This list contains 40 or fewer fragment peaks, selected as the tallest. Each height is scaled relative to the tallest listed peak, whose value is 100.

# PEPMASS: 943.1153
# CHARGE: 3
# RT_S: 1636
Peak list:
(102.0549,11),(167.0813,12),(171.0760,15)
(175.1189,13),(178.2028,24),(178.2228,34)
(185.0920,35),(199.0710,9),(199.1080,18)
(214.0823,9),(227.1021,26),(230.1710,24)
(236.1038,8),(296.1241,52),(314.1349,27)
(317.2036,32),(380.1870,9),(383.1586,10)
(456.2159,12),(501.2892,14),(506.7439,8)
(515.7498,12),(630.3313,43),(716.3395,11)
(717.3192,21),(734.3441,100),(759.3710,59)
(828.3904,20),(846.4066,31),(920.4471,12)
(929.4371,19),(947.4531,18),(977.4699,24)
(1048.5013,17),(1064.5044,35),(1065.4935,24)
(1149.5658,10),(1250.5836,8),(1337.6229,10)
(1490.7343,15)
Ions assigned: imm E at 102.0549 | int(PS-H2O) at 167.0813 | y1 at 175.1189 | int(PS) at 185.0920 | int(PE-CO) at 199.1080 | int(PE) at 227.1021 | cleaved tag at 230.1710 | int(PSE-H2O) at 296.1241 | int(PSE) at 314.1349 | b1 at 317.2036 | b3 at 501.2892 | b4 at 630.3313 | y8-H2O at 716.3395 | y8-NH3 at 717.3192 | y8 at 734.3441 | b5 at 759.3710 | b6-H2O at 828.3904 | b6 at 846.4066 | y10 at 920.4471 | b7-H2O at 929.4371 | b7 at 947.4531 | y11 at 977.4699 | b8 at 1048.5013 | y12 at 1064.5044 | b9 at 1149.5658 | b10 at 1250.5836 | b11 at 1337.6229
Suggested sequence: [TMT6plex]-SPSEESTTTTSPESISGSVPSSGSSGR
Certainty: 99%
PTMs: a TMT 6/10/11-plex tag on the N-terminus; Formula: C110[13C]4H188N31[15N]O51; Monoisotopic mass: 2826.3206 Da; Matched intensity: 79%; Bond coverage: 15 of 26; Protein match: UV excision repair protein RAD23 homolog A (Rad23a, P54726); Position in protein: 123-149

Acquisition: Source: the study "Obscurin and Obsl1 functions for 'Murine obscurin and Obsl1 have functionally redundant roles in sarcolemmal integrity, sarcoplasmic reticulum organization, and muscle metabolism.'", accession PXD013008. The sample was taken from Mus musculus. Experimental condition: run type: fraction series; material: tibialis anterior muscle. The digest was prepared with trypsin. The spectra come from LTQ Orbitrap Elite, and fragmentation was by HCD.